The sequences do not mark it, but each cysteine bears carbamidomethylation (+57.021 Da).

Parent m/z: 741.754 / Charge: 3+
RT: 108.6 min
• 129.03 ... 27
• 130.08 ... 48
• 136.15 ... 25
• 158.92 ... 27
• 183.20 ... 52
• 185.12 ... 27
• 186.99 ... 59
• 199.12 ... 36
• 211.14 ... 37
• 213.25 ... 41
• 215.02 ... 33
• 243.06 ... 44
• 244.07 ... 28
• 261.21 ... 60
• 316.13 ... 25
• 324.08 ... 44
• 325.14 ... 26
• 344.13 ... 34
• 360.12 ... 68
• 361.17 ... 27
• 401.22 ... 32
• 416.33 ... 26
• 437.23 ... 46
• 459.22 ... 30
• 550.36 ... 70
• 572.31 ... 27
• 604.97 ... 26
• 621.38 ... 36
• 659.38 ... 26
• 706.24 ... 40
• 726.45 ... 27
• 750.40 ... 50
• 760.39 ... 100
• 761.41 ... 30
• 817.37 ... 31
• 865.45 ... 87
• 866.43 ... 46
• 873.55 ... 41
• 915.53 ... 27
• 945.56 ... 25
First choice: PLLIIAEDVEGEALSTLVVNK
Confidence: 90%
Modifications: none; Molecular formula: C100H171N23O33; Intensity explained: 58%; Bonds covered: 13 of 20; Neutral mass: 2222.240 Da
Assigned peaks: 129.03 y1-H2O, 183.20 a2, 211.14 b2, 243.06 y2-H2O, 261.21 y2, 324.08 b3, 360.12 y3, 437.23 b4, 459.22 y4, 550.36 b5, 572.31 y5, 621.38 b6, 750.40 b7, 760.39 y7, 761.41 y7+i, 817.37 b16-H2O²⁺, 865.45 b8, 866.43 b8+i, 873.55 y8

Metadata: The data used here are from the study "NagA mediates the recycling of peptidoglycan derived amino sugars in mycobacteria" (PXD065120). organism=Mycolicibacterium smegmatis. Experimental condition: material: whole cells; medium: Middlebrook 7H9; time: mid-exponential phase (OD600 0.8); genotype: nagA deletion mutant. The proteins underwent trypsin digestion. Run on Orbitrap Fusion. Low-resolution MS/MS; allow 0.5 m/z on fragment masses.